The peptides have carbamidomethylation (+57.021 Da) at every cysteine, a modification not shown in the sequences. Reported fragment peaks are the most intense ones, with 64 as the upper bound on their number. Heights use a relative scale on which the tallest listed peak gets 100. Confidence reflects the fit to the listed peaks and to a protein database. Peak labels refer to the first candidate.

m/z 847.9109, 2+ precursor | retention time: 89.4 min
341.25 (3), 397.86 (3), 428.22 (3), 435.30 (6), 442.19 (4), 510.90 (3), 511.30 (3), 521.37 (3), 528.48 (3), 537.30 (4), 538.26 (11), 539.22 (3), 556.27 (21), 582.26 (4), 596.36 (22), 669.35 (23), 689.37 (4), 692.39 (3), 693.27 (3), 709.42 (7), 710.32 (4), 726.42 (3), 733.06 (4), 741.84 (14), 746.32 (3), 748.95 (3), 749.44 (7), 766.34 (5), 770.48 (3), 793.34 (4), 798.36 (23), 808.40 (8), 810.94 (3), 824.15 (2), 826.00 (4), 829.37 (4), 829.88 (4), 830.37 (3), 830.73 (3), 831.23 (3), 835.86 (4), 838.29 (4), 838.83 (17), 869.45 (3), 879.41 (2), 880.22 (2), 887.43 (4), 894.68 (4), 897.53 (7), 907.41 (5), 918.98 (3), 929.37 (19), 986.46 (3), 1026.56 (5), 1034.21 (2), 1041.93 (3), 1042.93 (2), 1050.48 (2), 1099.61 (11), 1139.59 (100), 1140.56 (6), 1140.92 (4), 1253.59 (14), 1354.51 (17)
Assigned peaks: [(435.30, "y_4"), (582.26, "y_5 +F"), (669.35, "y_6 +S"), (798.36, "y_7 +E"), (929.37, "y_8 +M"), (1139.59, "y_10 +PI"), (1253.59, "y_11 +N"), (1354.51, "y_12 +T"), (741.84, "y_13^2 +Q"), (341.25, "b_3 +VLQ"), (556.27, "b_5 +TN"), (897.53, "b_8 +PIM"), (1026.56, "b_9 +E"), (538.26, "b_5-H2O"), (749.44, "b_7-NH3"), (879.41, "b_8-H2O"), (838.83, "prec-H2O^2"), (1140.56, "y_10 iso1")]
Peptide call: VLQTNPIMESFGCAK
Match probability: 0.99
Other possibilities: none in contention
Modifications: only the fixed ones
Calculated mass: 1693.8168 Da
Intensity explained: 62%
Protein: Uncharacterized protein (AB1Y20_009519, A0AB34K4G8)
Neutral mass: 1693.807 Da
Residues the ladder does not order: V1-L2, P6-I7, G12-K15

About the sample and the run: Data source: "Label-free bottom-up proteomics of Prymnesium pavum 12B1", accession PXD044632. Taxonomy: Prymnesium parvum. Experimental condition: strain: 12B1; material: lyophilized cell pellet; extract: tryptic peptides (urea/SDS lysate). Digestion: trypsin. Run on Orbitrap Fusion, fragmented with CID. Low-resolution MS/MS; allow 0.5 m/z on fragment masses.